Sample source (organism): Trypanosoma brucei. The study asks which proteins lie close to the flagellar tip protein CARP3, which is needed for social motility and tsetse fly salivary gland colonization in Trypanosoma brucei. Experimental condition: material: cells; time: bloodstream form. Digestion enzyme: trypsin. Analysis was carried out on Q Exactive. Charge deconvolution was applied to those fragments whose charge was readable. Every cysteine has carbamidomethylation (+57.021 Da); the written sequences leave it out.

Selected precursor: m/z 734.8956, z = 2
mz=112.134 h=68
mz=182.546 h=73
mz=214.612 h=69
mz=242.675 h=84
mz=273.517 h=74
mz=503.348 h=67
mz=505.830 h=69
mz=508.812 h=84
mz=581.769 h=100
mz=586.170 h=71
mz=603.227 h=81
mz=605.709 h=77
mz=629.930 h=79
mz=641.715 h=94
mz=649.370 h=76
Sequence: IYLKMRVESDSK (prob. 60%)
Precursor neutral mass: 1467.777 Da
Explained peaks:
649.370  b5